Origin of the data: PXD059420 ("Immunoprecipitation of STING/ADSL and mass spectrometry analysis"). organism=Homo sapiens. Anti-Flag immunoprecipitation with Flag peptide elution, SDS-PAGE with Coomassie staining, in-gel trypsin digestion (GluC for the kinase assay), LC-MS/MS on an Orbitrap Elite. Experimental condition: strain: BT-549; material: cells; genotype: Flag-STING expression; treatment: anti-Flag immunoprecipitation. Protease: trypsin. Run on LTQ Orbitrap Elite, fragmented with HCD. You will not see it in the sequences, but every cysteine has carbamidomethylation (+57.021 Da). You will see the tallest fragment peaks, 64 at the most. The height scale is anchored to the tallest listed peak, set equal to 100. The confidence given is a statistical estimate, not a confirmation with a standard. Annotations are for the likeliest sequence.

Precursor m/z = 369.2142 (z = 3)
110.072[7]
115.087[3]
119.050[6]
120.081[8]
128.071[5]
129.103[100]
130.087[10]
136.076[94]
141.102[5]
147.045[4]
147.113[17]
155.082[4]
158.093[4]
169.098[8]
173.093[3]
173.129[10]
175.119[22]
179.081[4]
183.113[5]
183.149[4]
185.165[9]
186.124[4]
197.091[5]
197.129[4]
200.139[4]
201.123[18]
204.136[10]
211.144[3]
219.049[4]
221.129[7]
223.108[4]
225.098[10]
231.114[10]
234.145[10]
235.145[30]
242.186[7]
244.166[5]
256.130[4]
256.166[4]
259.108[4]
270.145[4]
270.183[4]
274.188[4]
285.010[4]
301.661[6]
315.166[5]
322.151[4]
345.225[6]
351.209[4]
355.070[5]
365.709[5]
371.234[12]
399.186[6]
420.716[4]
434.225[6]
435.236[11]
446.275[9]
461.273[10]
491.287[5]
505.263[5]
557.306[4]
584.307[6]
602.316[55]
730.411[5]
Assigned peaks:
mz,ion
147.113,y1 +K
204.136,y2 +G
434.225,y4 +TE
505.263,y5 +A
602.316,y6 +P
301.661,y6++
730.411,y7 +K
365.709,y7++
129.103,y1-H2O
130.087,y1-NH3
186.124,y2-H2O
315.166,y3-H2O
584.307,y6-H2O
235.145,a2
270.145,internal PAT
399.186,internal PATE
136.076,Y immonium
Peptide call: YVLKPATEGK
Confidence in the match: almost certain
Monoisotopic mass: 1104.6179 Da
Precursor mass error: +2.6 ppm
Bonds covered: 6 of 9
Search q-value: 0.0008
Order not shown by the fragments: Y1-L3, T7-E8